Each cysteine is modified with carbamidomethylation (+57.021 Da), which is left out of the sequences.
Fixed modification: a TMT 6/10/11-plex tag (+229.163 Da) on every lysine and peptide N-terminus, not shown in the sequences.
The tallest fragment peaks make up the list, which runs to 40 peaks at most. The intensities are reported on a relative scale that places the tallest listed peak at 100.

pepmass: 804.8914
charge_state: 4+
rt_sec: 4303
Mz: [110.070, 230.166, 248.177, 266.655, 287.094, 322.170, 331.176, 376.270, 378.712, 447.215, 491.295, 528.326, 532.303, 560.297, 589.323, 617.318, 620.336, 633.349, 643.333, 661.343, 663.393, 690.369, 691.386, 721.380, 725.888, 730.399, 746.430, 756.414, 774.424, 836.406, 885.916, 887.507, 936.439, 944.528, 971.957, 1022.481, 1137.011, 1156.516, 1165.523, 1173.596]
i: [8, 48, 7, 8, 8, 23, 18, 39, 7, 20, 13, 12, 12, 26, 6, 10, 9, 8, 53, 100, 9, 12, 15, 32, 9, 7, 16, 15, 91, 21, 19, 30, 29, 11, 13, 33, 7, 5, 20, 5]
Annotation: 230.166 tag ion | 287.094 internal-GGGD | 376.270 y1 | 447.215 b2 | 491.295 y2 | 532.303 a3 | 560.297 b3 | 589.323 internal-CAK | 620.336 y3 | 633.349 a4 | 643.333 b4-H2O | 661.343 b4 | 690.369 y7^2+ | 721.380 y4 | 725.888 y8^2+ | 730.399 internal-AKWN(deam) | 746.430 a5 | 756.414 b5-H2O | 774.424 b5 | 836.406 y5 | 885.916 y10^2+ | 887.507 b6 | 936.439 y11^2+ | 944.528 b7 | 971.957 y12^2+ | 1022.481 y6 | 1137.011 y16^2+ | 1156.516 y17-H2O^2+ | 1165.523 y17^2+ | 1173.596 b10
Putative peptide: GCITIIGGGDTATCCAKWN(deam)TEDK
Reliability: high
Mods: deamidation on N19 | Formula: C127[13C]12H225N32[15N]3O45S3 | Theoretical neutral mass: 3215.5870 Da | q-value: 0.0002 | Organism: Mus musculus

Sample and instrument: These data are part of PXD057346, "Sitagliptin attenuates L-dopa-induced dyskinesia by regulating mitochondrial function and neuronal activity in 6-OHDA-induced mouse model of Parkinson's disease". Source organism: Mus musculus. Sample conditions: run type: fraction series; material: striatum; mixed conditions: vehicle + L-dopa and sitagliptin + L-dopa; fraction: fraction 01. Cleavage enzyme: trypsin. Note that the data were acquired on Orbitrap Exploris 240 with HCD fragmentation.